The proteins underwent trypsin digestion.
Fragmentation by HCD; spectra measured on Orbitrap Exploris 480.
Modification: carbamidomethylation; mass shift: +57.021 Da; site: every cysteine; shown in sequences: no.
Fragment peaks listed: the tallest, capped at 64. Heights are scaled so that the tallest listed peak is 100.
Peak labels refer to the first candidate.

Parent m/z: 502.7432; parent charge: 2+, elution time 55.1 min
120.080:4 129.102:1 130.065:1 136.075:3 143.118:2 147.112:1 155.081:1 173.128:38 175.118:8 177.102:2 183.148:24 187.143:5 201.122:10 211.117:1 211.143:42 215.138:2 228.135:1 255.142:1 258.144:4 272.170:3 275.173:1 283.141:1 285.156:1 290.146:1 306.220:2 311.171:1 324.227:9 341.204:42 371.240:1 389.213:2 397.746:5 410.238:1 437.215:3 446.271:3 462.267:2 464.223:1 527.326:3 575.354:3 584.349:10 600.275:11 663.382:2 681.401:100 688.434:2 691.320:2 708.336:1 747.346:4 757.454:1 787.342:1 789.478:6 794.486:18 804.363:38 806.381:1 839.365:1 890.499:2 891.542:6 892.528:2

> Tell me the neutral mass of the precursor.
1003.472 Da [(m/z − 1.00728) × 2].

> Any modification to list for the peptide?
None to report.

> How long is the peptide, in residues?
8 residues long.

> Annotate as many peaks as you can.
120.080 F immonium; 136.075 Y immonium; 173.128 a2; 175.118 y1; 201.122 b2; 258.144 b3; 290.146 y2; 437.215 y3; 600.275 y4; 747.346 y5; 787.342 y6-17; 804.363 y6

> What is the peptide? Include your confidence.
SLGFYFDR 0.99

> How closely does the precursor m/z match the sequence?
Calculated m/z 502.7454 implies an error of -4.5 ppm.

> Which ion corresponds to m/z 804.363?
Peak at m/z 804.363, assigned y6: the last 6 residues (GFYFDR), charge 1+.

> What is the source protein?
Ferritin light chain (FTL, P02792), residues 33 to 40.